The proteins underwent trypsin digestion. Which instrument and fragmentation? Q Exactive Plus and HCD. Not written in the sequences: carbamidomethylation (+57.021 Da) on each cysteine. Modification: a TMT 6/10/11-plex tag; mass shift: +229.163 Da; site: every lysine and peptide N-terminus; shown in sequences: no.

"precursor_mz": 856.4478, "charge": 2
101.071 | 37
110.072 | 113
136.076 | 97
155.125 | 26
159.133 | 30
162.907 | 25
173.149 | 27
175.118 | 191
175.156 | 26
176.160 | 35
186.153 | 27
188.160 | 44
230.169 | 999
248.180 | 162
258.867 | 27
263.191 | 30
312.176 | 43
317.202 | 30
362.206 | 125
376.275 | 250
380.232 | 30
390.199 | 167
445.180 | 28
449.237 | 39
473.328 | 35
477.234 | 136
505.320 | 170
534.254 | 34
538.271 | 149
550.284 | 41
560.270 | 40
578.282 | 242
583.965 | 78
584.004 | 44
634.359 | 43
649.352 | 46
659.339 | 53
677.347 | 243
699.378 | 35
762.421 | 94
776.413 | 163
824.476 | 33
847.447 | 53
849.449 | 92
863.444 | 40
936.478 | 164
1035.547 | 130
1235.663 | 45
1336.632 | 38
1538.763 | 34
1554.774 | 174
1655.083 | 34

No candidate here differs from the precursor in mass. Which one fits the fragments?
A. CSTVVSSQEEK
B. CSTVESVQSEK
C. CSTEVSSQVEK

Answer: A, CSTVVSSQEEK. Series b and y, matched ions: 15 for A, 9 for B and 7 for C.

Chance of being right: 0.99
Peak annotations: 230.169 [tag ion], 376.275 [y1], 677.347 [b4], 578.282 [b3], 505.320 [y2], 390.199 [b1], 936.478 [y6], 776.413 [b5], 477.234 [b2], 1035.547 [y7], 362.206 [a1], 762.421 [y4], 849.449 [y5], 659.339 [b4-H2O], 847.447 [precursor-H2O²⁺], 649.352 [a4], 1235.663 [y9], 634.359 [y3], 550.284 [a3], 560.270 [b3-H2O], 863.444 [b6], 449.237 [a2], 1336.632 [b10], 101.071 [immonium Q]